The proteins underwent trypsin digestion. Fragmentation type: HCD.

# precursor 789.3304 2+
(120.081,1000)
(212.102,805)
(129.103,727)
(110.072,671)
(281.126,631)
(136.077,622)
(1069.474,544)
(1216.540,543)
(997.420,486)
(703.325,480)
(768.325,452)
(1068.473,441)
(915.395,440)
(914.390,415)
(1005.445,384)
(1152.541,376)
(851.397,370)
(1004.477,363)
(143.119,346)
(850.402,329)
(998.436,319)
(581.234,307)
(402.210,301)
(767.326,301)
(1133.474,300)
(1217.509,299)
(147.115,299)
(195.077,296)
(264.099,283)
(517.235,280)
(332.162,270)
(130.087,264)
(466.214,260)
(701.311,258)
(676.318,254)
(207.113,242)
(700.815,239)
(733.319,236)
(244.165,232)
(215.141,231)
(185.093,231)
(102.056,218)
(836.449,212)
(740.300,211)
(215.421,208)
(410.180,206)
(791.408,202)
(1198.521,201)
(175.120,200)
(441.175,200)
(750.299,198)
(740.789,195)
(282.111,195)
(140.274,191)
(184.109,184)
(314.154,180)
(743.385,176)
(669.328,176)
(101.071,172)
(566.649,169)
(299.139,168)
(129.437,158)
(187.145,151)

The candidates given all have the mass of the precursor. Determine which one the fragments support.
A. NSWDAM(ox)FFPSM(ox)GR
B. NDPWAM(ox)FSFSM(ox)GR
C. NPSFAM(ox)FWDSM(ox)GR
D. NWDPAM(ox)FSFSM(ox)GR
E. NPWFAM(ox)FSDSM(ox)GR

C; NPSFAM(ox)FWDSM(ox)GR.

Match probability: 99%
Labelled peaks: 175.120 -> y1, 466.214 -> y4, 581.234 -> y5, 767.326 -> y6, 914.390 -> y7, 212.102 -> b2, 299.139 -> b3, 517.235 -> b5, 997.420 -> b8, 402.210 -> y4-CH4SO, 703.325 -> y6-CH4SO, 750.299 -> y6-NH3, 195.077 -> b2-NH3, 281.126 -> b3-H2O, 282.111 -> b3-NH3, 184.109 -> a2, 314.154 -> int. PSF-H2O, 332.162 -> int. PSF, 120.081 -> imm(F), 915.395 -> y7 13C